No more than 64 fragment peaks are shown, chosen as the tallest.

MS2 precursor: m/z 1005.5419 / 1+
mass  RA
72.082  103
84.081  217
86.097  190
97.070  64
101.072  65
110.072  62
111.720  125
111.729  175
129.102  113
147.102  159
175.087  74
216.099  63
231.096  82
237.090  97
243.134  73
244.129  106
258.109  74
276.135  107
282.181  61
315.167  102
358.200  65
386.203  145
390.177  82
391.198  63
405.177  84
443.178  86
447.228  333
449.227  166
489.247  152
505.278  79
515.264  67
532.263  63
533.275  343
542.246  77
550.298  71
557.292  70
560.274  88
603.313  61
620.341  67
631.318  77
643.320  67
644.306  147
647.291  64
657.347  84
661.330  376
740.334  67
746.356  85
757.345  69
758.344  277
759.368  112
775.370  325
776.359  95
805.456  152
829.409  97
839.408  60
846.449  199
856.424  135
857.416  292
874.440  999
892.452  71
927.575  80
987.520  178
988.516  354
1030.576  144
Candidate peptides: {"KDAAFQNVL": "99%"}
PTMs: none; Molecular formula: C45H72N12O14; Share of listed intensity explained: 61%; Protein: Outer mitochondrial transmembrane helix translocase (ATAD1, Q8NBU5); Protein positions: 347-355; Species: Homo sapiens; Neutral mass: 1004.535 Da
Fragment annotation:
620.341,y5
244.129,b2 +KD
315.167,b3 +A
386.203,b4 +A
533.275,b5 +F
661.330,b6 +Q
775.370,b7 +N
874.440,b8 +V
603.313,y5-NH3
515.264,b5-H2O
643.320,b6-H2O
644.306,b6-NH3
758.344,b7-NH3
856.424,b8-H2O
857.416,b8-NH3
505.278,a5
846.449,a8
987.520,p-H2O
988.516,p-NH3
258.109,DAA internal
276.135,FQ internal
390.177,FQN internal
405.177,DAAF internal
489.247,FQNV internal
72.082,imm. V
84.081,imm. K-NH3
86.097,imm. L/I
101.072,imm. Q

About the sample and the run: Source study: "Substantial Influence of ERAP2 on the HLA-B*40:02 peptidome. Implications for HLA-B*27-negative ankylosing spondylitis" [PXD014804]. Biological source: Homo sapiens. Sample conditions: strain: HMy2.C1R transfected with HLA-B*40:02; material: B lymphoblastoid cells; extract: HLA class I-bound peptides (W6/32 immunoaffinity, acid elution). Undigested sample; no protease applied. How were the spectra acquired? On Q Exactive, using HCD.